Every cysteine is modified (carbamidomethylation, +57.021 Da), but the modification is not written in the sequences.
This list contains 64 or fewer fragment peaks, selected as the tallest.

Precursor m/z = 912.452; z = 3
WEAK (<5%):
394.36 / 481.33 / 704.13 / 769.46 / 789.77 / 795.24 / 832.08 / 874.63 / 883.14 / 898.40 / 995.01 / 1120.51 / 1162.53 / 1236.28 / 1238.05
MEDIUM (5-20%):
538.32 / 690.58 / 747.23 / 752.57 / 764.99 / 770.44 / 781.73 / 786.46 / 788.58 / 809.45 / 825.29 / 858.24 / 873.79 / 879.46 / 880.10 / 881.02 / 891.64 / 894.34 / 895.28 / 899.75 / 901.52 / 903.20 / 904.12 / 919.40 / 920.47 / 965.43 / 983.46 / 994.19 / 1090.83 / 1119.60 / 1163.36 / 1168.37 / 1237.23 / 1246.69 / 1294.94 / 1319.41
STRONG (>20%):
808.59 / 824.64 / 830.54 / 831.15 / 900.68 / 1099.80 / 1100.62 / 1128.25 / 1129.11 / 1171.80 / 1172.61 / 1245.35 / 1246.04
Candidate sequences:
1. VFFSGPNGNTVSPFHDIPLFANTEK (99%)
Calculated mass: 2734.3391 Da
Order taken from the database: P6-N7, N9-T10, P13-I17, P18-E24
Peaks accounted for: 830.54 y23+++, 1099.80 y20++, 1245.35 y23++, 1171.80 y22++, 1128.25 y21++, 808.59 y14++, 994.19 y18++, 919.40 y8+, 752.57 y21+++, 764.99 y13++, 879.46 y24+++, 781.73 y22+++, 858.24 y15++, 1294.94 b24++, 1090.83 y20-H2O++, 965.43 y17++, 538.32 b5+, 394.36 b3+, 481.33 b4+

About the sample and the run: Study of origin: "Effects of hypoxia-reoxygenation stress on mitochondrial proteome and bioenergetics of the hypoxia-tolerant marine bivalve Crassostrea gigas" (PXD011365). The analysed material came from Magallana gigas. Sample conditions: material: gill mitochondria; extract: phosphoprotein-enriched mitochondrial proteins. Peptides were generated by digestion with trypsin. Low-resolution MS/MS; allow 0.5 m/z on fragment masses.